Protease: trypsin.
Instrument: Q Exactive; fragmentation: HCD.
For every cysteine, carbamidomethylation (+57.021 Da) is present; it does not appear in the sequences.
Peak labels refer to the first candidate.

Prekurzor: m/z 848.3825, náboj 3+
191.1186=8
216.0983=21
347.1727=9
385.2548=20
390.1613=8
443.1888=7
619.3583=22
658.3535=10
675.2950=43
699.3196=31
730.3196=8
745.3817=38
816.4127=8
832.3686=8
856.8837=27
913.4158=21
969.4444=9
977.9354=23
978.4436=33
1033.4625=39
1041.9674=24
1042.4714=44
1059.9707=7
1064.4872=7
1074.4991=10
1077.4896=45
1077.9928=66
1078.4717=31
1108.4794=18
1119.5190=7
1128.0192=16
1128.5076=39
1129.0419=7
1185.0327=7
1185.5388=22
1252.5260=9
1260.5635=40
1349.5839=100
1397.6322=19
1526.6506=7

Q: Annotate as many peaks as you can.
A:
  1077.9928 y19++ M+1
  1077.4896 y19++
  1042.4714 y18++ M+1
  1260.5635 y12+
  1033.4625 y18-NH3++
  1128.5076 b10-H2O+
  745.3817 y7+
  978.4436 y17++ M+1
  699.3196 y13++
  856.8837 y15++
  1041.9674 y18++
  977.9354 y17++
  1185.5388 y11-H2O+
  913.4158 y16++
  216.0983 internal NT
  385.2548 y3+
  1397.6322 y13+
  1128.0192 y20++
  658.3535 y6+
  1074.4991 y10+
  969.4444 y17-NH3++
  816.4127 y8+
  390.1613 b4+
  1185.0327 b22++
  1119.5190 y20-NH3++
  1526.6506 y14+
  443.1888 b5-H2O+

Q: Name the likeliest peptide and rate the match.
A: SSNTAQEIWEHGEEEASSGEPLR (99%)
Another precursor seems to contribute: FAQPGSFEYEYAMR, charge 2, m/z 848.38; its peaks: b3+ 347.1727, y6+ 832.3686, y8+ 1108.4794, y10+ 1252.5260, y11+ 1349.5839